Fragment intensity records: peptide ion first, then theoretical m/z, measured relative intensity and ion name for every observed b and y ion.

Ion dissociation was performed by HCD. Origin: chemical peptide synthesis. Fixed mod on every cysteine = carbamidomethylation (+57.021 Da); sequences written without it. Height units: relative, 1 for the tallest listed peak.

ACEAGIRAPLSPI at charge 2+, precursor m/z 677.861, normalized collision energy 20
[132.102,0.01] <y(1)>
[229.155,1.00] <y(2)>
[232.075,0.13] <b(2)>
[316.187,0.21] <y(3)>
[361.118,0.07] <b(3)>
[415.203,0.01] <b(8)^2>
[429.271,0.01] <y(4)>
[432.155,0.05] <b(4)>
[463.729,0.01] <b(9)^2>
[489.176,0.02] <b(5)>
[520.271,0.01] <b(10)^2>
[526.324,0.09] <y(5)>
[562.327,0.01] <y(11)^2>
[563.787,0.08] <b(11)^2>
[597.361,0.06] <y(6)>
[602.260,0.05] <b(6)>
[612.314,0.07] <b(12)^2>
[642.342,0.02] <y(12)^2>
[753.462,0.10] <y(7)>
[758.361,0.07] <b(7)>
[829.398,0.10] <b(8)>
[866.546,0.03] <y(8)>
[923.567,0.10] <y(9)>
[926.451,0.01] <b(9)>
[994.604,0.06] <y(10)>
[1039.535,0.15] <b(10)>
[1123.647,0.09] <y(11)>
[1126.567,0.59] <b(11)>

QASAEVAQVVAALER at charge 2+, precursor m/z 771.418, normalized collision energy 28
[175.119,0.08] <y(1)>
[200.103,0.31] <b(2)>
[287.135,0.11] <b(3)>
[304.162,0.09] <y(2)>
[358.172,0.07] <b(4)>
[417.246,0.12] <y(3)>
[443.261,0.01] <y(8)^2>
[487.215,0.17] <b(5)>
[488.283,0.19] <y(4)>
[559.320,0.34] <y(5)>
[586.283,0.14] <b(6)>
[592.835,0.01] <y(11)^2>
[628.354,0.01] <y(12)^2>
[657.320,0.07] <b(7)>
[658.388,0.45] <y(6)>
[671.870,0.01] <y(13)^2>
[707.388,0.01] <y(14)^2>
[757.457,0.36] <y(7)>
[785.379,0.05] <b(8)>
[884.447,0.05] <b(9)>
[885.515,0.45] <y(8)>
[956.552,1.00] <y(9)>
[983.516,0.02] <b(10)>
[1055.621,0.46] <y(10)>
[1125.590,0.01] <b(12)>
[1184.663,0.24] <y(11)>
[1238.674,0.01] <b(13)>
[1255.700,0.14] <y(12)>
[1342.733,0.30] <y(13)>
[1413.770,0.02] <y(14)>

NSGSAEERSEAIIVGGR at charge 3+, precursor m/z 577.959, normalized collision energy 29
[175.119,0.12] <y(1)>
[202.082,0.20] <b(2)>
[289.162,0.14] <y(3)>
[388.230,0.30] <y(4)>
[501.314,0.25] <y(5)>
[529.309,0.06] <y(10)^2>
[593.831,0.15] <y(11)^2>
[614.398,0.06] <y(6)>
[616.281,0.03] <b(12)^2>
[658.352,0.18] <y(12)^2>
[693.870,0.37] <y(13)^2>
[737.386,0.31] <y(14)^2>
[765.897,1.00] <y(15)^2>
[809.413,0.35] <y(16)^2>
[1118.471,0.04] <b(11)>
[1231.555,0.05] <b(12)>

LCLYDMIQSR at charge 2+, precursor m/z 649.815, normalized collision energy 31
[175.119,0.06] <y(1)>
[262.151,0.07] <y(2)>
[274.122,0.80] <b(2)>
[387.206,0.14] <b(3)>
[390.210,0.14] <y(3)>
[456.716,0.01] <y(7)^2>
[503.294,0.14] <y(4)>
[550.269,0.01] <b(4)>
[593.273,0.03] <y(9)^2>
[634.334,0.35] <y(5)>
[665.296,0.01] <b(5)>
[749.361,0.50] <y(6)>
[796.337,0.01] <b(6)>
[909.421,0.01] <b(7)>
[912.424,0.95] <y(7)>
[1025.508,1.00] <y(8)>
[1185.539,0.11] <y(9)>

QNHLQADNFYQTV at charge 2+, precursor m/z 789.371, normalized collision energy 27
[110.071,0.01] <imm. H>
[118.086,0.16] <y(1)>
[219.134,0.78] <y(2)>
[243.109,0.02] <b(2)>
[347.193,0.35] <y(3)>
[380.168,0.11] <b(3)>
[461.212,0.26] <b(8)^2>
[493.252,0.23] <b(4)>
[510.256,0.09] <y(4)>
[534.747,0.61] <b(9)^2>
[616.278,0.31] <b(10)^2>
[621.310,0.22] <b(5)>
[680.307,0.28] <b(11)^2>
[692.347,0.15] <b(6)>
[730.831,0.28] <b(12)^2>
[771.367,0.18] <y(6)>
[807.374,0.18] <b(7)>
[921.417,0.36] <b(8)>
[1068.486,1.00] <b(9)>
[1231.549,0.82] <b(10)>
[1359.608,0.29] <b(11)>

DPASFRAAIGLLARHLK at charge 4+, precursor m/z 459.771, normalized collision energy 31
[147.113,0.22] <y(1)>
[213.087,0.11] <b(2)>
[260.197,0.09] <y(2)>
[284.124,0.04] <b(3)>
[369.243,0.05] <y(6)^2>
[454.295,0.20] <y(8)^2>
[489.309,0.13] <y(13)^3>
[518.319,0.46] <y(14)^3>
[541.998,1.00] <y(15)^3>
[553.357,0.04] <y(4)>
[574.349,0.14] <y(16)^3>
[624.394,0.08] <y(5)>
[737.478,0.10] <y(6)>